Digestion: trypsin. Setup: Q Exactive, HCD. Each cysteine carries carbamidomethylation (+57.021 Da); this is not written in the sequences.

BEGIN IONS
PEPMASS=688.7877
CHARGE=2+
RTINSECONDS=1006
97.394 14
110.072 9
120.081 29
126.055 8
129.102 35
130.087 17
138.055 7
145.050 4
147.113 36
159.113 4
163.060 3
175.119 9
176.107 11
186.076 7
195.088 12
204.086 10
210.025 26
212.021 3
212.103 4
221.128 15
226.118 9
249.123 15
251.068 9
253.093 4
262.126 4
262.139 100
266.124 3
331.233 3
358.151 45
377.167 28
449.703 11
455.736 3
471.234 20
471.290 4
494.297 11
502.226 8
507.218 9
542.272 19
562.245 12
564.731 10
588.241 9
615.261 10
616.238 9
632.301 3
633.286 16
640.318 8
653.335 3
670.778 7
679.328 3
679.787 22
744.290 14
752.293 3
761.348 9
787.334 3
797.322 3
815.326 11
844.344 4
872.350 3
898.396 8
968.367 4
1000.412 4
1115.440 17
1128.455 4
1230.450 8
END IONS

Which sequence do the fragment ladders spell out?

The precursor ion at m/z 688.7877 carries charge 2+, so its neutral mass is 1375.561 Da.

y ladder from the C-terminus, baseline water + proton = 19.018:
y1 147.113: +128.095 = K
y2 262.139: +115.026 = D
y3 377.167: +115.028 = tentatively D
y5 562.245: +185.078 = a mass that would fit A + N, or G + Q
y6 633.286: +71.041 = A
y7 761.348: +128.062 = Q
y8 898.396: +137.048 = H
y10 1128.455: +230.059 = tentatively D + D
Step from the final y ion to the whole peptide (MH+): 248.11 = a mass that would fit F + T

Start at 1.007 (a proton) and follow the b series from the N-terminus:
b2 249.123: +248.116 = a mass that would fit F + T
b? 616.238: +367.115 = a gap of unknown composition
b? 744.290: +128.052 = Q
b? 815.326: +71.036 = A
b? 872.350: +57.024 = G
b? 1000.412: +128.062 = Q
b? 1115.440: +115.028 = tentatively D
b? 1230.450: +115.010 = D
Last b ion to MH+ minus water: 128.11 = K

From these steps alone: (248.116 Da)(230.059 Da)HQAGQ(115.028 Da)DK.

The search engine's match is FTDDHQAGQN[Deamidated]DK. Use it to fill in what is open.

248.116 = FT (calculated 248.116)
230.059 = DD (calculated 230.054)
115.028 = N[Deamidated] (calculated 115.027)
The peptide's calculated mass is 1375.564 Da.

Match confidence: very strong, 99%
Peak labels:
147.113	y1+
262.139	y2+
377.167	y3+
562.245	y5+
633.286	y6+
761.348	y7+
898.396	y8+
449.703	y8++
507.218	y9++
1128.455	y10+
564.731	y10++
615.261	y11++
249.123	b2+
616.238	b5+
744.290	b6+
815.326	b7+
872.350	b8+
1000.412	b9+
1115.440	b10+
1230.450	b11+
129.102	y1-H2O+
130.087	y1-NH3+
797.322	b7-H2O+
221.128	a2+
588.241	a5+
787.334	a7+
679.787	parent-H2O++
253.093	int(DH)
266.124	int(HQ)
110.072	imm. H
120.081	imm. F